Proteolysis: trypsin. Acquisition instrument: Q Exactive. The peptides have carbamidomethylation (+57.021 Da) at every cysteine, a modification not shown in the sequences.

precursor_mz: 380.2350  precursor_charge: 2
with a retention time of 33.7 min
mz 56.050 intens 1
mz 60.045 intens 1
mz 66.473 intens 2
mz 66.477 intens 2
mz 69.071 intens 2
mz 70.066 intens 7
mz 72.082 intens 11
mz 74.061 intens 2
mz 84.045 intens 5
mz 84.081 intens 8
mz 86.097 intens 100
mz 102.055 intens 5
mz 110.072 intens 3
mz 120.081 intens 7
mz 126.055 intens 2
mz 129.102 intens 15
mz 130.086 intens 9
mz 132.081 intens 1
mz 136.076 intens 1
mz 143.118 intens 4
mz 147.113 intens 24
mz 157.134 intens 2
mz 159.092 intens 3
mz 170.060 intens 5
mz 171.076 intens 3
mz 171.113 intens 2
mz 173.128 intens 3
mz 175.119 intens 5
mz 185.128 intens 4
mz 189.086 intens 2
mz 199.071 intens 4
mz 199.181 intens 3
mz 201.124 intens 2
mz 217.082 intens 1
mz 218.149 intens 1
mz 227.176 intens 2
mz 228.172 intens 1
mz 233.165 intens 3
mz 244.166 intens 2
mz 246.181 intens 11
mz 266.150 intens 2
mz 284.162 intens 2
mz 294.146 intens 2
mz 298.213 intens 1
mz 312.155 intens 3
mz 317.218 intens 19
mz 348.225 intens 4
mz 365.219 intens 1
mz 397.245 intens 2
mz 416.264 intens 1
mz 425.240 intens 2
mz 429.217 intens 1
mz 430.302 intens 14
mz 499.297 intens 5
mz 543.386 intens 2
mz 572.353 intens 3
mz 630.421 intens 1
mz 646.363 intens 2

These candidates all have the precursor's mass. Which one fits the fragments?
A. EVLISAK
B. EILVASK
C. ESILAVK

Option C: ESILAVK. How many b and y ions match? 3 for A, 2 for B and 7 for C.

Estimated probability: 99%
Ion assignments:
147.113 → y1
246.181 → y2
317.218 → y3
430.302 → y4
543.386 → y5
630.421 → y6
217.082 → b2
129.102 → y1-H2O
130.086 → y1-NH3
228.172 → y2-H2O
199.071 → b2-H2O
312.155 → b3-H2O
425.240 → b4-H2O
102.055 → a1
189.086 → a2
143.118 → int AV-CO
157.134 → int LA-CO
171.113 → int AV
173.128 → int SI-CO
185.128 → int LA
199.181 → int IL-CO
201.124 → int SI
227.176 → int IL
298.213 → int ILA
60.045 → S immonium
72.082 → V immonium
84.045 → E-H2O immonium
84.081 → K-NH3 immonium
86.097 → L/I immonium